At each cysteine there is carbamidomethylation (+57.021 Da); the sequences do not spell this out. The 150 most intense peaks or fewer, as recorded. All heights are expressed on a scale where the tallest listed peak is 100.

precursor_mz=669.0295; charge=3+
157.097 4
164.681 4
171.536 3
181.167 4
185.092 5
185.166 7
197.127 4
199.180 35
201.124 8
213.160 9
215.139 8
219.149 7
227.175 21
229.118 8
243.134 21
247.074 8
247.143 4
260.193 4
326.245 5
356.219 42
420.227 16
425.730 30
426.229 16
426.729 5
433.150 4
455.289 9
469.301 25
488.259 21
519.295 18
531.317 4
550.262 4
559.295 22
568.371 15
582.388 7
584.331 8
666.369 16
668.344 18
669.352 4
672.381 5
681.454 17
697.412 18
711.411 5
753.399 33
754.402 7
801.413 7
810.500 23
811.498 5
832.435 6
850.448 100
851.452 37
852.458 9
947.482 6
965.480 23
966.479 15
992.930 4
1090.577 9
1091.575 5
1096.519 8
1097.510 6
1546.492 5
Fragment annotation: y7 (850.448) | b3 (356.219) | y7 isotope (851.452) | a2 (199.180) | y6 (753.399) | y7^2 (425.730) | b4 (469.301) | b7 (810.500) | y8 (965.480) | b2 (227.175) | internal IE (243.134) | y4 (519.295) | b6 (681.454) | y5 (666.369) | y3 (420.227) | y7^2 isotope (426.229) | y8 isotope (966.479) | internal EILV (455.289) | y7 2nd isotope (852.458) | internal LV (213.160) | internal VE (229.118) | internal IE-28 (215.139) | internal MD (247.074) | internal VE-28 (201.124) | y9 (1096.519) | internal LV-28 (185.166) | y6 isotope (754.402) | b5 (582.388) | internal FV-28 (219.149) | y7-18 (832.435) | y8-18 (947.482) | internal ILV (326.245) | y7^2 2nd isotope (426.729) | b7 isotope (811.498) | internal PS (185.092) | internal FV (247.143) | internal PS-28 (157.097) | y2 (260.193)
ID: LIEILVEVMDPSFVCLK
Match confidence: 0.99
Alternatives: -
Calculated mass: 2004.0676 Da
Intensity explained: 78%
Protein match: Prosaposin (PSAP, P07602)
Protein positions: 462-478
Taxon: Homo sapiens

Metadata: Sampled organism(s): Homo sapiens. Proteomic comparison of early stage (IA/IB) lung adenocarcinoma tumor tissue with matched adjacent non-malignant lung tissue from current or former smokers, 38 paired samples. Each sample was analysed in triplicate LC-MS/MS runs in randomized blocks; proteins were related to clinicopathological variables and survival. Recorded for this sample: material: lung tissue; clinical group: lung adenocarcinoma tumor; method: nanoLC-MS/MS, Q Exactive Plus, data-dependent, label-free. Fragmentation by HCD.